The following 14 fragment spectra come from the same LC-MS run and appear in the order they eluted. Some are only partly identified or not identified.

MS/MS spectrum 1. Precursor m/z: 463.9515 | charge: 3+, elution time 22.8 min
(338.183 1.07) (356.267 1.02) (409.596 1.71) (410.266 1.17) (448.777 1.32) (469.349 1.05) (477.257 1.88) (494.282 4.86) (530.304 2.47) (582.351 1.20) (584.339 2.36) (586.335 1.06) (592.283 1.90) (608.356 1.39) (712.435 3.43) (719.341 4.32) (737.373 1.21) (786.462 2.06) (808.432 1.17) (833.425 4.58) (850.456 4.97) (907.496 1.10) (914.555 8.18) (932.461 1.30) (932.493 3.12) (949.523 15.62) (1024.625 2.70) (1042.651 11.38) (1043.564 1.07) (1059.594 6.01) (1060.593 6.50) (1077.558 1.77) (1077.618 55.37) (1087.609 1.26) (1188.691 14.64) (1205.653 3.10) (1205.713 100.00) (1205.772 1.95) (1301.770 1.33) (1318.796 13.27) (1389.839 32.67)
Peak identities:
338.18 → y2 +RY
494.28 → y3 +R
737.37 → y5 +QD
850.46 → y6 +L
949.52 → y7 +V
1077.62 → y8 +K
1205.71 → y9 +K
1318.80 → y10 +I
448.78 → b8++
477.26 → y3-NH3
592.28 → y4-NH3
833.43 → y6-NH3
932.49 → y7-NH3
1060.59 → y8-NH3
530.30 → y8-H2O++
1188.69 → y9-NH3
1301.77 → y10-NH3
1389.84 → p
356.27 → int(KKV)
469.35 → int(IKKV)
Putative IDs:
1. AIKKVLQDRRY | very high
Modifications: none
Formula: C62H108N20O16
Backbone bonds with an ion: 8 of 10
Measured neutral mass: 1388.833 Da
Residues the ladder does not order: Q7-D8, R10-Y11

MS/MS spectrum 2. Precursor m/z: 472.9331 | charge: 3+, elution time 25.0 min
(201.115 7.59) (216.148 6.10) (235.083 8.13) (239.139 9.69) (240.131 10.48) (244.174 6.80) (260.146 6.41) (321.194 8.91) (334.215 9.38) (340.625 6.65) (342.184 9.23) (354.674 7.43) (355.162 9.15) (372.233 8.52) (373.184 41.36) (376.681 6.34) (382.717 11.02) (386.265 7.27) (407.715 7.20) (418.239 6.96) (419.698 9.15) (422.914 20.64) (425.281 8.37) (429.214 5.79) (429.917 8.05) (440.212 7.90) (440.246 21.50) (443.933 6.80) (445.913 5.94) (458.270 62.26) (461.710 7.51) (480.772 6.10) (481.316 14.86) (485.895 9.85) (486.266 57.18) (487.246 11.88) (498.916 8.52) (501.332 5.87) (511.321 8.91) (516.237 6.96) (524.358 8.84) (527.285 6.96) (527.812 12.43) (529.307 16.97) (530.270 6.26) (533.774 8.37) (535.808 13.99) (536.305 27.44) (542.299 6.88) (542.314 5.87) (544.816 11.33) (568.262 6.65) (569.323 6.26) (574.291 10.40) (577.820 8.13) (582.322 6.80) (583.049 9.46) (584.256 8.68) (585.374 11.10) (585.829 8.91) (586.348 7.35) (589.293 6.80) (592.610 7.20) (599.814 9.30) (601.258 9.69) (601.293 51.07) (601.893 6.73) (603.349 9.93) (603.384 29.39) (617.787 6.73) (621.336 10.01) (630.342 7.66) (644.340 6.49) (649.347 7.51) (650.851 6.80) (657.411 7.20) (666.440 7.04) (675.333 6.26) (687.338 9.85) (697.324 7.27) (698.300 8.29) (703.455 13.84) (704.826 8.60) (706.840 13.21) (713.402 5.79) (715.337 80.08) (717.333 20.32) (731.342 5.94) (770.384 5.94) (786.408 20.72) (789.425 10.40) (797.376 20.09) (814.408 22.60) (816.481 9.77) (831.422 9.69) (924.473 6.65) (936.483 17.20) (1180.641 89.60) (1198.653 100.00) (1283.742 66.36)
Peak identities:
603.38 → y5
373.18 → b3 +RSE
486.27 → b4 +I
601.29 → b5 +D
715.34 → b6 +N
814.41 → b7 +V
1198.65 → b10 +KKQ
585.37 → y5-H2O
697.32 → b6-H2O
797.38 → b7-NH3
527.29 → b9-NH3++
1180.64 → b10-H2O
216.15 → a2
458.27 → a4
687.34 → a6
786.41 → a7
Putative IDs:
1. RSEIDNVKKQIS | very high
Modifications: none
Formula: C59H105N19O21
Backbone bonds with an ion: 6 of 11
From protein: Keratin, type II cytoskeletal 1 (KRT1, P04264)
Protein positions: 409-420
Measured neutral mass: 1415.777 Da
Residues the ladder does not order: R1-E3, K8-Q10, I11-S12

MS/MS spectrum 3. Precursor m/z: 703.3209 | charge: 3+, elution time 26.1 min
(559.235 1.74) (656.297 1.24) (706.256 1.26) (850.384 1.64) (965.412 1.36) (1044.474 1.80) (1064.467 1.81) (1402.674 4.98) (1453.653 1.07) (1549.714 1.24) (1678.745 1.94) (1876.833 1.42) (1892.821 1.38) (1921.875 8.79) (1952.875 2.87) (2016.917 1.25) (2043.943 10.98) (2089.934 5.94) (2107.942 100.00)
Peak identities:
656.30 → y6
850.38 → y8 +GH
965.41 → y9 +D
1064.47 → y10 +V
1402.67 → y14
1549.71 → y15 +M[Oxidation]
1678.75 → y16 +E
1921.88 → y18 +DK
559.24 → b5
1044.47 → b10
1952.88 → b19
2107.94 → p
Putative IDs:
1. ADDKEM[Oxidation]PAAVVDGHDQVTGH | high
Modifications: oxidation on M6
Formula: C86H134N26O34S
Backbone bonds with an ion: 9 of 19
From protein: Shaggy-related protein kinase eta (ASK7, Q39011)
Protein positions: 2-21
Measured neutral mass: 2106.941 Da
Residues the ladder does not order: A1-D2, D3-K4, P7-V10, G13-H14, D15-G19

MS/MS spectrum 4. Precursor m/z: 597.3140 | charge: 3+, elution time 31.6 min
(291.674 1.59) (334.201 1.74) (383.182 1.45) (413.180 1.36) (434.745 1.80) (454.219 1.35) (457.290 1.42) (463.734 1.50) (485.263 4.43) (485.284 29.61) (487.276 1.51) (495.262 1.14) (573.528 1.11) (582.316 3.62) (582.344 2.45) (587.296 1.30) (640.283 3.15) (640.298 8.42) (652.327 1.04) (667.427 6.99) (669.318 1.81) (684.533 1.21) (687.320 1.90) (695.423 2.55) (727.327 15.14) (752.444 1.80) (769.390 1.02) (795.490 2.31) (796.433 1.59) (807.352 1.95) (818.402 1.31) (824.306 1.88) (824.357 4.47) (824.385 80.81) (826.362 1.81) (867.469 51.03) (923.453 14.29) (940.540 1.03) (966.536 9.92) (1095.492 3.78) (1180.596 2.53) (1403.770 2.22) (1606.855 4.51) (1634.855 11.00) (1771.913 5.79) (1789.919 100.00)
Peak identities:
640.30 → y5
727.33 → y6 +S
824.39 → y7 +P
923.45 → y8 +V
1095.49 → y10 +GD
485.28 → b4
582.34 → b5 +P
291.67 → b5++
695.42 → b6 +I
752.44 → b7 +G
867.47 → b8 +D
966.54 → b9 +V
1403.77 → b13
1634.86 → b15 +AC[Carbamidomethyl]
807.35 → y7-NH3
457.29 → a4
667.43 → a6
1606.86 → a15
1789.92 → p
669.32 → int(PSPRAC[Carbamidomethyl])
Putative IDs:
1. TRLNPIGDVPSPRAC[Carbamidomethyl]H | very high
Modifications: carbamidomethylation on C15
Formula: C75H124N26O23S
Backbone bonds with an ion: 10 of 15
Measured neutral mass: 1788.920 Da
Residues the ladder does not order: T1-N4, P12-R13, A14-C15

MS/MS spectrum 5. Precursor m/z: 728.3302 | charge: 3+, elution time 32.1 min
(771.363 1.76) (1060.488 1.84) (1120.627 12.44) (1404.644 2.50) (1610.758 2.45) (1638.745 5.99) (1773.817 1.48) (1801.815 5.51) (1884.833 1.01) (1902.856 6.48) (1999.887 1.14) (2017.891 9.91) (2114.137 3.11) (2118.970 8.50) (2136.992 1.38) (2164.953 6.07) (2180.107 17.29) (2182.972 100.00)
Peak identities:
771.36 → b7
1404.64 → b12
1638.75 → b14 +PH
1801.82 → b15 +Y
1902.86 → b16 +T
2017.89 → b17 +D
1884.83 → b16-H2O
1999.89 → b17-H2O
1610.76 → a14
1773.82 → a15
2182.97 → p
Putative IDs:
1. GTPTREEIRCM[Oxidation]NPHYTDF | moderate
Measured neutral mass: 2181.969 Da

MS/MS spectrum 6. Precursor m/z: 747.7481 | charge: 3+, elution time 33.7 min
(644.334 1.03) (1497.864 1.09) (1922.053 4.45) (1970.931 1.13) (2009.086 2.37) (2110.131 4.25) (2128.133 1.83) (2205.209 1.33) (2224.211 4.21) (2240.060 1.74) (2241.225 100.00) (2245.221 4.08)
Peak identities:
644.33 → b6
1922.05 → b17
2009.09 → b18 +S
2110.13 → b19 +T
2241.23 → p
Putative IDs:
1. RTASLDQSTQDLHKKVISTL | low
Measured neutral mass: 2240.222 Da

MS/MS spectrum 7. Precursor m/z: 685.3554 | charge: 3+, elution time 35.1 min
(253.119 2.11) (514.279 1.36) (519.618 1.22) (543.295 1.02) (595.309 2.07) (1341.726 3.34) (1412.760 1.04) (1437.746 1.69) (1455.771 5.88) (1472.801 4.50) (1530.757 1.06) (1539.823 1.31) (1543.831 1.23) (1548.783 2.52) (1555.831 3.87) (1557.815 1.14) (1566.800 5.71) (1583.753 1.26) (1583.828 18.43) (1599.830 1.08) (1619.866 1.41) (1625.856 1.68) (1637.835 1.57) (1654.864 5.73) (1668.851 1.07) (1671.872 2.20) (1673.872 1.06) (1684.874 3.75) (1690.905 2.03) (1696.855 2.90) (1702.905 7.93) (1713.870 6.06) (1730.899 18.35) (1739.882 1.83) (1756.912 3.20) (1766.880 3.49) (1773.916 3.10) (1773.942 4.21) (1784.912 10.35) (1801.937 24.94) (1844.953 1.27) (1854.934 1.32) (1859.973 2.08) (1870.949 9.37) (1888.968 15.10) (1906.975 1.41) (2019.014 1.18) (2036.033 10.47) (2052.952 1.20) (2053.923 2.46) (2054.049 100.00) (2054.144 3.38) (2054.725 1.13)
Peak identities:
253.12 → y2 +SF
1341.73 → b11
1455.77 → b12 +N
1583.83 → b13 +Q
1730.90 → b14 +F
1801.94 → b15 +A
1888.97 → b16 +S
1566.80 → b13-NH3
1713.87 → b14-NH3
1784.91 → b15-NH3
1870.95 → b16-H2O
1555.83 → a13
1702.91 → a14
1773.94 → a15
2054.05 → p
Putative IDs:
1. SREREQIKSLNNQFASF | high
Modifications: none
Formula: C88H140N28O29
Backbone bonds with an ion: 6 of 16
From protein: Keratin, type II cytoskeletal 1 (KRT1, P04264)
Protein positions: 178-194
Measured neutral mass: 2053.044 Da
Residues the ladder does not order: S1-N11

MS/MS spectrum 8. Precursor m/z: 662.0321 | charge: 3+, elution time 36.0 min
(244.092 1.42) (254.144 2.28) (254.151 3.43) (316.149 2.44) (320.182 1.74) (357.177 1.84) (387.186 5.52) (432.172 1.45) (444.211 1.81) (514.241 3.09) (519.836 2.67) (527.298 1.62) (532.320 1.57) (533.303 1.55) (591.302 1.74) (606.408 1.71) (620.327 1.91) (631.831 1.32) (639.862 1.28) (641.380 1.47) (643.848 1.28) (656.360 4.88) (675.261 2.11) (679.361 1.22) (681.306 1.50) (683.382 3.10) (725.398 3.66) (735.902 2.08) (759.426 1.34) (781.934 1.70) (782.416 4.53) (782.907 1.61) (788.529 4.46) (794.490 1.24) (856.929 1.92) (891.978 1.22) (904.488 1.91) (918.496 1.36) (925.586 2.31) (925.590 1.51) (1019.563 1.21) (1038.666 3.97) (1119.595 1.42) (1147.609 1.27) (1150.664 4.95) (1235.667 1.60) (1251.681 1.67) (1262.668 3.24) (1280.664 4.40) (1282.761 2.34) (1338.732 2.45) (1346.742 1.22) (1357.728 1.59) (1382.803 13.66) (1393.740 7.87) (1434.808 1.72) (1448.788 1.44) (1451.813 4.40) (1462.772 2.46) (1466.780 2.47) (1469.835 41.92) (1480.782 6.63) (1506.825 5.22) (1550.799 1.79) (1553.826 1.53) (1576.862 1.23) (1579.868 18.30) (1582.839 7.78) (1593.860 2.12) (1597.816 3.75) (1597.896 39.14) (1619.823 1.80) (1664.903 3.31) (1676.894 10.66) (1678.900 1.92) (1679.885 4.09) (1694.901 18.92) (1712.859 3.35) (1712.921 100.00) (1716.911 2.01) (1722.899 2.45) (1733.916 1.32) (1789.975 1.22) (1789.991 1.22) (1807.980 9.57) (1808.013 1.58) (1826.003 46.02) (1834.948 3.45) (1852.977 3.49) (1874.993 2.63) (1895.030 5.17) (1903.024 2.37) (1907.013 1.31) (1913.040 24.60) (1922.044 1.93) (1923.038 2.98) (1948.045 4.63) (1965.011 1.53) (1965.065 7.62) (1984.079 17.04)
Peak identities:
320.18 → y3 +STL
788.53 → y7
925.59 → y8 +H
1038.67 → y9 +L
519.84 → y9++
641.38 → y11++ +QD
1382.80 → y12 +T
1469.84 → y13 +S
1597.90 → y14 +Q
1712.92 → y15 +D
1826.00 → y16 +L
1913.04 → y17 +S
387.19 → b4
1664.90 → b15
1852.98 → b17 +ST
1451.81 → y13-H2O
1694.90 → y15-H2O
1807.98 → y16-H2O
1895.03 → y17-H2O
254.15 → b3-H2O
1733.92 → b16-H2O
656.36 → p-NH3+++
1984.08 → p
244.09 → int(DQ)
316.15 → int(SLD)
357.18 → int(LDQ)
432.17 → int(DQST)
444.21 → int(SLDQ)
Putative IDs:
1. ASLDQSTQDLHKKVISTL | very high
Modifications: none
Formula: C85H146N24O30
Backbone bonds with an ion: 12 of 17
Measured neutral mass: 1983.074 Da
Residues the ladder does not order: Q8-D9, K12-I15, S16-T17

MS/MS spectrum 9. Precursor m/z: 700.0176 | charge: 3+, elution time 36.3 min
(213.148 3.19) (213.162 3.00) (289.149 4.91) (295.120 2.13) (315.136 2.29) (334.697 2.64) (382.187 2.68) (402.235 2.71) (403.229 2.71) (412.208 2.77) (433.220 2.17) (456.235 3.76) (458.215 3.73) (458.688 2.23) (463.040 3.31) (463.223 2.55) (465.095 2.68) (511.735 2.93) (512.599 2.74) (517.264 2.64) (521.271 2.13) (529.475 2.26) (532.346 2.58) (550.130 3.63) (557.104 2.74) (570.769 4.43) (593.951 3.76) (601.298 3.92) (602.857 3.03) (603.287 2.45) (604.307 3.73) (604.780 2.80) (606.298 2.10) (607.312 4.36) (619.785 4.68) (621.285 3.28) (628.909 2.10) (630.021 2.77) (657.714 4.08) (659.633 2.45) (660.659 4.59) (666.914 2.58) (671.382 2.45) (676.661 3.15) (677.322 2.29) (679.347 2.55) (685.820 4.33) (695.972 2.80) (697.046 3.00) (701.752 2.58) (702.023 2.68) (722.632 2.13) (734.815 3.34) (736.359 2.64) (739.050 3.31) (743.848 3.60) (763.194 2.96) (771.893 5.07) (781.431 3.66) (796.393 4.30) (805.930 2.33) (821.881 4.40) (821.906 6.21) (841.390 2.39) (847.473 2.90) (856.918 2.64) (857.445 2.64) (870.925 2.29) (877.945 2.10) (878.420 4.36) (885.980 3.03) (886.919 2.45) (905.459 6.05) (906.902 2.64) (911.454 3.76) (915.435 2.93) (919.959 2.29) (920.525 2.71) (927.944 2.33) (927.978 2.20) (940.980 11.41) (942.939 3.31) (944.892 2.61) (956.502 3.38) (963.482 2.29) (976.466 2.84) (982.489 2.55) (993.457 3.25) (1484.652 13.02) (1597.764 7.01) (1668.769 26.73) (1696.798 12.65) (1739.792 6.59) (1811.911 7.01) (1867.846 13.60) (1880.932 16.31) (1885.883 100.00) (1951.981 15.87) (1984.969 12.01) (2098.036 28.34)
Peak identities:
289.15 → y3 +AAQ
402.24 → y4 +I
517.26 → y5 +D
679.35 → y12++
821.91 → y15++ +TPS
1885.88 → y18 +GGE
1984.97 → y19 +V
213.16 → b2 +LV
1696.80 → b16
905.46 → b17++ +I
1880.93 → b18 +A
940.98 → b18++
1951.98 → b19 +A
1867.85 → y18-H2O
2098.04 → p
Putative IDs:
1. LVGGETPSPRYGHVMDIAAQ | high
Modifications: none
Formula: C91H144N26O29S
Backbone bonds with an ion: 9 of 19
Measured neutral mass: 2097.031 Da
Residues the ladder does not order: G3-E5, T6-S8, P9-M15

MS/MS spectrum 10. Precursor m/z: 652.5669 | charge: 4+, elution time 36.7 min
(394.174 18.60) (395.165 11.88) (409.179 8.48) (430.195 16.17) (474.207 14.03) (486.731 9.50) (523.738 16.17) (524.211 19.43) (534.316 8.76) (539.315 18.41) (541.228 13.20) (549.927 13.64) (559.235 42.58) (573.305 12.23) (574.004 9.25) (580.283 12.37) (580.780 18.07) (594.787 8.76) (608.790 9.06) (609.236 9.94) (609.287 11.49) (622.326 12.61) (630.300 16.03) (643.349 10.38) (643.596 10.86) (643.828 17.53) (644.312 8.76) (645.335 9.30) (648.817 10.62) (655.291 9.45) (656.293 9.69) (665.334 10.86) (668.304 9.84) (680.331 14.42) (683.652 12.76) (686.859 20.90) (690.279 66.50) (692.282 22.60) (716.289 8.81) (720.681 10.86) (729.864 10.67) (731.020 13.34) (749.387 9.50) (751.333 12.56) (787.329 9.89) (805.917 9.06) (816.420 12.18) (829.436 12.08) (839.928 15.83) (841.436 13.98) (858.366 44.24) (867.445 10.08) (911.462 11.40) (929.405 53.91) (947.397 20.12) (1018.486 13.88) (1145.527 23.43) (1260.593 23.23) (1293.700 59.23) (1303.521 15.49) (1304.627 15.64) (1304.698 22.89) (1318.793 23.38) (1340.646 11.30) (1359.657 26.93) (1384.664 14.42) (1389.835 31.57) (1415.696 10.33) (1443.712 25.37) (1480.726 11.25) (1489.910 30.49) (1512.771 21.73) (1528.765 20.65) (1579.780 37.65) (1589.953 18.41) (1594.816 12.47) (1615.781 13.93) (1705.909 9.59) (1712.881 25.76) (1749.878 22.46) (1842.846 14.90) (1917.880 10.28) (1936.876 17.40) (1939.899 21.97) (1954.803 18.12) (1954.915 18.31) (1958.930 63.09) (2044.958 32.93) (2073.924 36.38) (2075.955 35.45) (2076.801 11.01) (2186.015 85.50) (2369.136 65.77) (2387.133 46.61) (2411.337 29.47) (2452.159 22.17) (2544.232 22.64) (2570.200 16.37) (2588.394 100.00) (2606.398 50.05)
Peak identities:
534.32 → y5
829.44 → y8 +TGH
1480.73 → y14
1579.78 → y15 +V
839.93 → y16++ +V
1749.88 → y17 +A
430.20 → b4
559.24 → b5 +E
690.28 → b6 +M
787.33 → b7 +P
394.17 → b7++
858.37 → b8 +A
929.41 → b9 +A
1936.88 → b19
2073.92 → b20 +H
2387.13 → b23 +IIS
541.23 → b5-H2O
2369.14 → b23-H2O
Putative IDs:
1. ADDKEMPAAVVDGHDQVTGHIISTT | very high
Modifications: none
Formula: C109H175N31O41S
Backbone bonds with an ion: 12 of 24
From protein: Shaggy-related protein kinase eta (ASK7, Q39011)
Protein positions: 2-26
Measured neutral mass: 2606.238 Da
Residues the ladder does not order: A1-K4, D12-V17, T18-G19, I21-S23

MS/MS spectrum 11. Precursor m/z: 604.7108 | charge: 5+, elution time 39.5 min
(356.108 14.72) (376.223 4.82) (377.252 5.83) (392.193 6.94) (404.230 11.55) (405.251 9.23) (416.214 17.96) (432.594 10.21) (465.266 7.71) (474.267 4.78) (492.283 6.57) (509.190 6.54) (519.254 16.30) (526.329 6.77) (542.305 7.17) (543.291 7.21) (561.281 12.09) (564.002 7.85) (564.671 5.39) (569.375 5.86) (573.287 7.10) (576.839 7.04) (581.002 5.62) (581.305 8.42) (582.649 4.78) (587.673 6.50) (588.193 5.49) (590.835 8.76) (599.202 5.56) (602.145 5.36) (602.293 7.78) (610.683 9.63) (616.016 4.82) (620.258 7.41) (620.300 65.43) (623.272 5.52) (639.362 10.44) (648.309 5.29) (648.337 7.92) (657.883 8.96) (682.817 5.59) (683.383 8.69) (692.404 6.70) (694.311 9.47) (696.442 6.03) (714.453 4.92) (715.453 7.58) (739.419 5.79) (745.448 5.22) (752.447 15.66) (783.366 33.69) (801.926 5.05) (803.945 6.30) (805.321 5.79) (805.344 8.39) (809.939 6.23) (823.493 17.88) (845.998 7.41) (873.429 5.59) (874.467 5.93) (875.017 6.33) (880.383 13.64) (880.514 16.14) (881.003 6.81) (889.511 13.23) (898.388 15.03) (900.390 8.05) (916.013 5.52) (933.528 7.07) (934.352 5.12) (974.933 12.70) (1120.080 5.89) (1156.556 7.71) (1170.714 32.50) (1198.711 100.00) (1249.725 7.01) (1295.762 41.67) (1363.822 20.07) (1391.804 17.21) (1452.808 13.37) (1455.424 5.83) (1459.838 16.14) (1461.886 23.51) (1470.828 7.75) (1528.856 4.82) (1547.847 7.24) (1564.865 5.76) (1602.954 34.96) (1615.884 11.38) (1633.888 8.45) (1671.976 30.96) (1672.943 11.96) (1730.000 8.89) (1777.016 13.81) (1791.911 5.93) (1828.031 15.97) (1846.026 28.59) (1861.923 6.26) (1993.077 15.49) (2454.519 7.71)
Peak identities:
404.23 → y3 +KAW
519.25 → y4 +D
620.30 → y5 +T
783.37 → y6 +Y
392.19 → y6++
898.39 → y7 +D
376.22 → b3 +VIY
714.45 → b6 +PKL
1198.71 → b10
1295.76 → b11 +P
432.59 → b11+++
745.45 → b13++ +PP
1602.95 → b14 +I
564.00 → b15+++ +S
1777.02 → b16 +S
1993.08 → b18 +SE
602.29 → y5-H2O
880.38 → y7-H2O
805.34 → y14-H2O++
696.44 → b6-H2O
1671.98 → b15-H2O
1672.94 → b15-NH3
880.51 → b16-NH3++
1846.03 → b17-H2O
1170.71 → a10
405.25 → int(PPPI)
416.21 → int(TDKA)
492.28 → int(PPPIS)
509.19 → int(EDYT)
639.36 → int(PHPPPI)
Putative IDs:
1. VIYPKLIHPHPPPISSSEEDYTDKAW | very high
Modifications: none
Formula: C141H207N33O41
Backbone bonds with an ion: 14 of 25
Measured neutral mass: 3018.518 Da
Residues the ladder does not order: V1-Y3, P4-L6, I7-H10, S17-E18, K24-W26

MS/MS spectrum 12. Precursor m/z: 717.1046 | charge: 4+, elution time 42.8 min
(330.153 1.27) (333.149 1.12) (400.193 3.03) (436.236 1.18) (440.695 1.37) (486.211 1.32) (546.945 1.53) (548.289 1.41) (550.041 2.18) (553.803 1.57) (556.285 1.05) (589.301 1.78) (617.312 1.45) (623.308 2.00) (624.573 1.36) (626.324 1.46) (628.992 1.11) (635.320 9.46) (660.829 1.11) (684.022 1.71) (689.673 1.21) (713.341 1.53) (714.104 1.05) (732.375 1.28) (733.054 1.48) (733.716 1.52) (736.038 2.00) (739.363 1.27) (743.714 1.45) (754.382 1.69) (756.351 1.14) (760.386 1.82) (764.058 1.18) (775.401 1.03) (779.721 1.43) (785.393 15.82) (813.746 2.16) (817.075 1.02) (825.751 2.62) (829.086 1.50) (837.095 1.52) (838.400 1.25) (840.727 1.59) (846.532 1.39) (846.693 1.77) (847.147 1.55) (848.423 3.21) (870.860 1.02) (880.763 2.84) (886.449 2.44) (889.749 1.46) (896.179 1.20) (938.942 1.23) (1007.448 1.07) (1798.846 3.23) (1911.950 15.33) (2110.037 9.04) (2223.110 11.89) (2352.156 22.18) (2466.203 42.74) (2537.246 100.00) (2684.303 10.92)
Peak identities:
756.35 → y6
1007.45 → b9
1798.85 → b16
1911.95 → b17 +L
2110.04 → b19 +PT
2223.11 → b20 +I
2352.16 → b21 +E
2466.20 → b22 +N
2537.25 → b23 +A
2684.30 → b24 +F
Putative IDs:
1. RSTSEIAM[Oxidation]DRLAEAHNLPTIENAFY | high
Modifications: oxidation on M8
Formula: C123H193N35O42S
Backbone bonds with an ion: 9 of 24
Measured neutral mass: 2864.389 Da
Residues the ladder does not order: R1-D9, R10-N16, P18-T19

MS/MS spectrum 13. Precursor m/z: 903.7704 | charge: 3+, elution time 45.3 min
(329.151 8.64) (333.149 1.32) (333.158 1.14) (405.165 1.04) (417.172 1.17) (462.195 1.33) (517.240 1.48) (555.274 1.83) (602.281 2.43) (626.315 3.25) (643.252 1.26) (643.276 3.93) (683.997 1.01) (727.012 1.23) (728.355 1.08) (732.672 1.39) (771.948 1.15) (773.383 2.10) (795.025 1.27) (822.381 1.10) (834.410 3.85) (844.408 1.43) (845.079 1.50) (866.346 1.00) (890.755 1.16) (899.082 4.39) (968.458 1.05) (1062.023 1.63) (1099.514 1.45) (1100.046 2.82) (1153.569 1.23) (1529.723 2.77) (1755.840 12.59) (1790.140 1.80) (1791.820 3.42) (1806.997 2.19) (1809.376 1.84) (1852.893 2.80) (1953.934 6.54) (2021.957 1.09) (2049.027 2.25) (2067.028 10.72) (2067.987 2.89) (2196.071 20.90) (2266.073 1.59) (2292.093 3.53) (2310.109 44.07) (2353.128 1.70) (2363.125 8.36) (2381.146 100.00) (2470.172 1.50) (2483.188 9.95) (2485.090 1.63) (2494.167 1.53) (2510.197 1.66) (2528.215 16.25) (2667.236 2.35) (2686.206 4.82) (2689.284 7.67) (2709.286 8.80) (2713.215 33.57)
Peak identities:
329.15 → y2 +FY
643.28 → y5 +ENA
405.17 → b4
1755.84 → b16
1852.89 → b17 +P
1953.93 → b18 +T
2067.03 → b19 +I
2196.07 → b20 +E
2310.11 → b21 +N
2381.15 → b22 +A
2528.22 → b23 +F
2049.03 → b19-H2O
2292.09 → b21-H2O
2363.13 → b22-H2O
2510.20 → b23-H2O
2709.29 → p
333.16 → int(NAF)
626.32 → int(PTIENA)
Putative IDs:
1. STSEIAM[Oxidation]DRLAEAHNLPTIENAFY | high
Modifications: oxidation on M7
Formula: C117H181N31O41S
Backbone bonds with an ion: 9 of 23
Measured neutral mass: 2708.289 Da
Residues the ladder does not order: S1-E4, I5-L16

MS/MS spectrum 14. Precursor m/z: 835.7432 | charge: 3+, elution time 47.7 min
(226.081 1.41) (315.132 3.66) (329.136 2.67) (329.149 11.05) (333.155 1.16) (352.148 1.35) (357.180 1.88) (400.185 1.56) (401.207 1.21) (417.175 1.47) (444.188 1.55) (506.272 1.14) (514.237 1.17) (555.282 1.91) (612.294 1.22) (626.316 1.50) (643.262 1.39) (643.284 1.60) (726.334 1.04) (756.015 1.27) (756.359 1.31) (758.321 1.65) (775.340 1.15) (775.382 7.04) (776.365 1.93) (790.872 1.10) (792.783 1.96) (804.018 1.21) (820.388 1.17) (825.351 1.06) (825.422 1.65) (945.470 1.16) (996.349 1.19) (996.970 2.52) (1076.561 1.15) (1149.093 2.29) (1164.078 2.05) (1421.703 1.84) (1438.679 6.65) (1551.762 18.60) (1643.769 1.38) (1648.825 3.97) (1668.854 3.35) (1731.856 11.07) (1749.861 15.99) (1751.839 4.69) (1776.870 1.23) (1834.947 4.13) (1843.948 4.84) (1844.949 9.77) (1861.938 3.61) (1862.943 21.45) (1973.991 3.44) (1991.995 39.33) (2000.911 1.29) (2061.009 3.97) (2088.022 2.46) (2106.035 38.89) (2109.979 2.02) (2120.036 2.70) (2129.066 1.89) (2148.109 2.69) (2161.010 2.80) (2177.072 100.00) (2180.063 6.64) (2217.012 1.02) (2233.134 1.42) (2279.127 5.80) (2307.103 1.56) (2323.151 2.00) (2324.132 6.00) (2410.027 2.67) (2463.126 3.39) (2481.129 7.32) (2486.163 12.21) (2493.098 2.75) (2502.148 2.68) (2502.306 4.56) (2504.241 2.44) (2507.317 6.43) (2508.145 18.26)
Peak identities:
329.15 → y2 +FY
400.19 → y3 +A
514.24 → y4 +N
643.26 → y5 +E
756.36 → y6 +I
1973.99 → y17
401.21 → b4
1438.68 → b13
1551.76 → b14 +L
1648.83 → b15 +P
1749.86 → b16 +T
1862.94 → b17 +I
1992.00 → b18 +E
2106.04 → b19 +N
2177.07 → b20 +A
2324.13 → b21 +F
1731.86 → b16-H2O
1844.95 → b17-H2O
2088.02 → b19-H2O
2307.10 → b21-NH3
1834.95 → a17
315.13 → int(ENA)
333.16 → int(NAF)
357.18 → int(IEN)
555.28 → int(PTIEN)
626.32 → int(PTIENA)
Putative IDs:
1. SEIAMDRLAEAHNLPTIENAFY | very high
Modifications: none
Formula: C110H169N29O36S
Backbone bonds with an ion: 11 of 21
Measured neutral mass: 2504.208 Da
Residues the ladder does not order: S1-A4, D6-N13

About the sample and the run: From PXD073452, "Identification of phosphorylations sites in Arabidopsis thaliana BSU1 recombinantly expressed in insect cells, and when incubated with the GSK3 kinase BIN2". This one is from Arabidopsis thaliana. Cleavage enzyme: chymotrypsin.